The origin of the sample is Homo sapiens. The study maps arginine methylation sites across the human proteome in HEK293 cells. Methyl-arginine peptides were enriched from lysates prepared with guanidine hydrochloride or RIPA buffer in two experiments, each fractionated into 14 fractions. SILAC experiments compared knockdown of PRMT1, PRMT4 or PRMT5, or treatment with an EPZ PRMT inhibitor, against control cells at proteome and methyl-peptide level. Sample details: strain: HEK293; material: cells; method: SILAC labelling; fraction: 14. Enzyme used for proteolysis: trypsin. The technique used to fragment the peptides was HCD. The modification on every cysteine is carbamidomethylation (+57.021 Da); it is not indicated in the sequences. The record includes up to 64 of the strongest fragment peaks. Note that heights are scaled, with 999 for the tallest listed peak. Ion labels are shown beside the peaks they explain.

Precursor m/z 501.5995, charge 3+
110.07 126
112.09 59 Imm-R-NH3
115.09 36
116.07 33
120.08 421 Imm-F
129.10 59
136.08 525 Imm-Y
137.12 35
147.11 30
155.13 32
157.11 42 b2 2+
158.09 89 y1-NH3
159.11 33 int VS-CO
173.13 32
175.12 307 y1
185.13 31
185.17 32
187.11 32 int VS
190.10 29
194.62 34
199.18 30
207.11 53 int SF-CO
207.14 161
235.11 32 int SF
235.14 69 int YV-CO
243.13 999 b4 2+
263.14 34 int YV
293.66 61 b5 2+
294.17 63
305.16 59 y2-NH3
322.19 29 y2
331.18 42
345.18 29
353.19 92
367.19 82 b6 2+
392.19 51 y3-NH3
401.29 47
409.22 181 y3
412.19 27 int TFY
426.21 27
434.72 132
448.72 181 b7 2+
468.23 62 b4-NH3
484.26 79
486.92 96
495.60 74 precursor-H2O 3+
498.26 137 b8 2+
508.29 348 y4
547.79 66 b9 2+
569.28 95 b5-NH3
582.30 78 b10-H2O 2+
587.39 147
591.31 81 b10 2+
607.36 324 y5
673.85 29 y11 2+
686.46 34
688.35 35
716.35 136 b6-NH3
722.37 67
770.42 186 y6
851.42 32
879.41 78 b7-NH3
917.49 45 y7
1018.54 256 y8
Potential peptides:
* RRGDTFYVVSFR - 0.99
PTMs: none; Theoretical neutral mass: 1501.7790 Da; Error: -1.5 ppm; Share of listed intensity explained: 77%; Bond coverage: 10 of 11; Source protein: Cyclic AMP-dependent transcription factor ATF-6 alpha (ATF6, P18850); Taxon: Homo sapiens; Precursor neutral mass: 1501.777 Da; Order taken from the database: G3-D4